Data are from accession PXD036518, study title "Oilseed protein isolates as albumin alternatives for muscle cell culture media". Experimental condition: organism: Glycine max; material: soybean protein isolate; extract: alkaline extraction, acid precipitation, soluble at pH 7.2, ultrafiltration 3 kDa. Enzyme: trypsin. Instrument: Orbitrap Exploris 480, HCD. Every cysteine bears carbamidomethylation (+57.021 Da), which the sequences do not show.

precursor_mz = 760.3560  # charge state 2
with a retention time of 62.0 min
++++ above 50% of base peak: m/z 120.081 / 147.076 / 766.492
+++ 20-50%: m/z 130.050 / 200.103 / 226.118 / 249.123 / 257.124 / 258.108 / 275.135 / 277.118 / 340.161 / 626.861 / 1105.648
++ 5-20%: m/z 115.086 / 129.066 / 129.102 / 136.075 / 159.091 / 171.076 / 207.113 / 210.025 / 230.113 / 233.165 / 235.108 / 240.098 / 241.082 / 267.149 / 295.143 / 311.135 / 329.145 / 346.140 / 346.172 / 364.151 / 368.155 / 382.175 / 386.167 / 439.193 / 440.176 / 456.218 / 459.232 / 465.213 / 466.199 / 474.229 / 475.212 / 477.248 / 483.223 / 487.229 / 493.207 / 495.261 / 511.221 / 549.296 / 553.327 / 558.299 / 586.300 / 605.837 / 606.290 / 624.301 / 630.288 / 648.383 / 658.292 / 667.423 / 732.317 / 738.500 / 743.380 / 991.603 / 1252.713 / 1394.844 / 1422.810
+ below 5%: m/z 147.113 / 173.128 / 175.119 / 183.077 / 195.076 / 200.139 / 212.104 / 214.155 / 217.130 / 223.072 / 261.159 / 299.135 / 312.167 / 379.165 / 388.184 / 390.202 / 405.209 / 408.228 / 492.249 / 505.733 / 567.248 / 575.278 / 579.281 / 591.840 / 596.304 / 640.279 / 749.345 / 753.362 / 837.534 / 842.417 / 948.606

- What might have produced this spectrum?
  FESFFLSSTQAQQ
Est. probability: 0.99

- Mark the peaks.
  imm. F 120.08 | y1-H2O 129.07 | y1-NH3 130.05 | y1 147.08 | a2 249.12 | y2-H2O 257.12 | y2-NH3 258.11 | y2 275.14 | b2 277.12 | y3-NH3 329.15 | b3-H2O 346.14 | y3 346.17 | b3 364.15 | internal SFF 382.18 | internal STQA 388.18 | internal FFL 408.23 | y4-H2O 456.22 | y4 474.23 | a4 483.22 | b4-H2O 493.21 | internal SFFL 495.26 | b4 511.22 | y5 575.28 | a5 630.29 | b5-H2O 640.28 | b5 658.29 | y7-NH3 732.32 | y7 749.35 | b6-H2O 753.36

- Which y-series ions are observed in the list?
  y1, y2, y3, y4, y5 and y7.

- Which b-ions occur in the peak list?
  b2, b3, b4 and b5.

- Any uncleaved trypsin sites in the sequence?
  There are none.

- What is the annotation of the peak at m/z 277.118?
  You are looking at b2 at m/z 277.118, which corresponds to the first 2 residues (FE), charge 1+.